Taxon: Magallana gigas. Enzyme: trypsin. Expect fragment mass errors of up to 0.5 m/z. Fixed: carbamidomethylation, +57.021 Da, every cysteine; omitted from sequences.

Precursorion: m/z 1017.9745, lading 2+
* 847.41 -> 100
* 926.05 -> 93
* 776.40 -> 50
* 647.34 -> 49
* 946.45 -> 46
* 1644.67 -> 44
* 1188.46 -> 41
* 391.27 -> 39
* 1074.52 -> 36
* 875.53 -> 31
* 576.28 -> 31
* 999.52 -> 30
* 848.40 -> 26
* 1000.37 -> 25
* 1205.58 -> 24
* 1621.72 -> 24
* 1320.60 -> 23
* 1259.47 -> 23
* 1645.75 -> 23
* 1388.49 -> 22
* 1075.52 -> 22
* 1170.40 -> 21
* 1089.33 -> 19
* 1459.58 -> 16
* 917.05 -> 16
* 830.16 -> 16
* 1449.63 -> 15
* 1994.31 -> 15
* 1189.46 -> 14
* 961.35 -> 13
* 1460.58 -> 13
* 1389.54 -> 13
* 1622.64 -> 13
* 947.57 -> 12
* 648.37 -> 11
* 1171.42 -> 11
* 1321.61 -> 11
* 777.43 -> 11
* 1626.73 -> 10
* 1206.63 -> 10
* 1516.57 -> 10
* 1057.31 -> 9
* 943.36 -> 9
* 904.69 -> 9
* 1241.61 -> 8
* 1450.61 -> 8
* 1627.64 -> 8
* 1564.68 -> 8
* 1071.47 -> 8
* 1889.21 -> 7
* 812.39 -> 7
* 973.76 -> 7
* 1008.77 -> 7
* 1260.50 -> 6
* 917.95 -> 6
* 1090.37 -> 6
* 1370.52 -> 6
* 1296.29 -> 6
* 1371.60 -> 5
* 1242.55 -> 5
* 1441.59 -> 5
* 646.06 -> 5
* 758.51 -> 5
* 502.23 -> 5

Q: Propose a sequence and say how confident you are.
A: AITQGDEDMQVAEAGQPFK
Estimated probability: 99%
Also possible: nothing close

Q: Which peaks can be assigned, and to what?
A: 847.41 (y8) | 926.05 (y17^2) | 776.40 (y7) | 647.34 (y6) | 946.45 (y9) | 1644.67 (b16) | 1188.46 (b11) | 391.27 (y3) | 1074.52 (y10) | 875.53 (y16^2) | 576.28 (y5) | 848.40 (y8 M+1) | 1205.58 (y11) | 1621.72 (y15) | 1320.60 (y12) | 1259.47 (b12) | 1645.75 (b16 M+1) | 1388.49 (b13) | 1075.52 (y10 M+1) | 1170.40 (b11-H2O) | 1089.33 (b10) | 1459.58 (b14) | 917.05 (y17-H2O^2) | 1449.63 (y13) | 1189.46 (b11 M+1) | 961.35 (b9) | 1460.58 (b14 M+1) | 1389.54 (b13 M+1) | 1622.64 (y15 M+1) | 947.57 (y9 M+1) | 648.37 (y6 M+1) | 1321.61 (y12 M+1) | 777.43 (y7 M+1) | 1626.73 (b16-H2O) | 1206.63 (y11 M+1) | 1516.57 (b15) | 943.36 (b9-H2O) | 1241.61 (b12-H2O) | 1450.61 (y13 M+1) | 1564.68 (y14) | 1071.47 (b10-H2O) | 812.39 (b8-H2O) | 1260.50 (b12 M+1) | 1090.37 (b10 M+1) | 1370.52 (b13-H2O) | 1441.59 (b14-H2O) | 502.23 (y4-NH3)

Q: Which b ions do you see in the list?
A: b9, b10, b11, b12, b13, b14, b15 and b16.

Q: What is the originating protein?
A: Heat shock protein beta-1 (CGI_10017582, K1R1K6), residues 144 to 162; it is shared, with other genes numbering 2.

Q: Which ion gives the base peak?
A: Ion: y8. m/z: 847.41. Corresponds to the last 8 residues (AEAGQPFK), charge 1+.

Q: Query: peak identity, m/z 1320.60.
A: Peak m/z 1320.60 -> y12: the last 12 residues (DMQVAEAGQPFK), charge 1+.